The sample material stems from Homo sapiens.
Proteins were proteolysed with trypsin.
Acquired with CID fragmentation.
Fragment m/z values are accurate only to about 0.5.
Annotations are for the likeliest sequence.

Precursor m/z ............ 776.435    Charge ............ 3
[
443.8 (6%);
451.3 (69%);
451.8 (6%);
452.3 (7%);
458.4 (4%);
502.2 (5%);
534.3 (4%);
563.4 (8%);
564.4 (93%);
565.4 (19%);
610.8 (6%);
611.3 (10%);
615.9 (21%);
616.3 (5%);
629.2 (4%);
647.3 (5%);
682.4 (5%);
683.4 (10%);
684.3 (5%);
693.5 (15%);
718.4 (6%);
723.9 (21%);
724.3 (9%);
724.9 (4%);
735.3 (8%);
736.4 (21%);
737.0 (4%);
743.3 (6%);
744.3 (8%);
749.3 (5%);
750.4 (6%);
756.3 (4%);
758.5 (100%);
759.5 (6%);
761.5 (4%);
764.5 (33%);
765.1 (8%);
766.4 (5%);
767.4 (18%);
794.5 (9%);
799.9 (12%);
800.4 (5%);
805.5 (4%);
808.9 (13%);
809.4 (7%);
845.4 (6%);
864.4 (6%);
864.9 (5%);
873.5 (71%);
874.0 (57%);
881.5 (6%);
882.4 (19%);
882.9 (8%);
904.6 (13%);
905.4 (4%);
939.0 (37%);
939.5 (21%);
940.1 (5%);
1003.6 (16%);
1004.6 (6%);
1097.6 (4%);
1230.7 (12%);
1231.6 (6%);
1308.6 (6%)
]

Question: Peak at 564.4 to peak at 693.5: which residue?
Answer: It works out to 129.1, which fits glutamate (E) (residue mass 129.0).

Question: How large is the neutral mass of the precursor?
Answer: With 1.00728 as the proton mass, (m/z − 1.00728) × 3 = 2326.283 Da.

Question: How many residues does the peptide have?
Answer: The peptide has 16 residues.

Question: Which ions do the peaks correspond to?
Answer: y1 (451.3); y2 (564.4); y2 M+1 (565.4); b9^2 (615.9); b3 (647.3); y3 (693.5); b4 (718.4); b11^2 (723.9); b12-18^2 (758.5); b12^2 (767.4); y4 (794.5); b13-18^2 (808.9); b14-18^2 (873.5); y5 (881.5); b14^2 (882.4); b6 (904.6); b6 M+1 (905.4); b15^2 (939.0); b7 (1003.6); b7 M+1 (1004.6); y7 (1097.6); b9 (1230.7); b9 M+1 (1231.6)

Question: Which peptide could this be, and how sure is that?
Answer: [+304.2071]-DLNASVVNIDTSTEIK[+304.2071]
Conf.: 99%

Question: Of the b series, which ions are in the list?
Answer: b3, b4, b6, b7, b9, b11, b12, b14 and b15.

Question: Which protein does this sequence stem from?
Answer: tRNA (32-2'-O)-methyltransferase regulator THADA (THADA, Q6YHU6), residues 1020 to 1035.